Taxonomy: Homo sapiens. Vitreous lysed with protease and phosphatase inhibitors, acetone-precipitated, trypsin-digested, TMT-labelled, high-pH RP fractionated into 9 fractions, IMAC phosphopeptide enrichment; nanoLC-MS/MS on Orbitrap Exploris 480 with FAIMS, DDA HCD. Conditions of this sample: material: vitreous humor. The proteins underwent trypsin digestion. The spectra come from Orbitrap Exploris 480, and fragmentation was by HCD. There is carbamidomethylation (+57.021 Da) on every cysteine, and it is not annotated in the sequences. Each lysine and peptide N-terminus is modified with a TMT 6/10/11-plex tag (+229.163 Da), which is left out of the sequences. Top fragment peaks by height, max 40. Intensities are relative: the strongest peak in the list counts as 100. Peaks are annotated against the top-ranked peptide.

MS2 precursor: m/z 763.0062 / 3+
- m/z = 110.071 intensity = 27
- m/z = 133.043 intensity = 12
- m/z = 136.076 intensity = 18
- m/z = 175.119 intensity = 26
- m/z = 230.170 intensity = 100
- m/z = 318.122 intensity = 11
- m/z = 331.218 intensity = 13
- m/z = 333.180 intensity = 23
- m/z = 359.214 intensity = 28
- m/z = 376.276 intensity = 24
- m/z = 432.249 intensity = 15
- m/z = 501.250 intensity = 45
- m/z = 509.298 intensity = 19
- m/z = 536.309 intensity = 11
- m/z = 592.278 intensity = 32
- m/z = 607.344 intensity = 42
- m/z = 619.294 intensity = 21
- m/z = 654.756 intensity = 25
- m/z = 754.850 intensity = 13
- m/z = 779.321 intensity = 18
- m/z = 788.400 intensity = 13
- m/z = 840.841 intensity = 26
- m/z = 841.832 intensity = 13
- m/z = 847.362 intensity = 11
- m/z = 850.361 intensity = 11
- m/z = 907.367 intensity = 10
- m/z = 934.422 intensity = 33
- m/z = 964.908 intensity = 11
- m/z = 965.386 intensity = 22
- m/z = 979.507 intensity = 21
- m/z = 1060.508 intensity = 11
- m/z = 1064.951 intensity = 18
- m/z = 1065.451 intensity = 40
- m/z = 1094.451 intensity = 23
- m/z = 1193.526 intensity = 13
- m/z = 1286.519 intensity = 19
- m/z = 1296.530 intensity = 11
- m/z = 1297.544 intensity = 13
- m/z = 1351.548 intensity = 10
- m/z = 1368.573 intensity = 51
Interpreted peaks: immonium C(cam) 133.04, immonium Y 136.08, cleaved tag 230.17, a1 331.22, b1 359.21, y1 376.28, y2 536.31, y3 607.34, b3 619.29, y12++ 754.85, b4 779.32, b5 850.36, b6 907.37, y15++ 964.91, y7 979.51
Possible sequences:
#1 EMECAGTYDGSIDACK plus a sodium ion in place of a proton (+21.982 Da), site not determined - good
Organism: Homo sapiens
Measured neutral mass: 2285.997 Da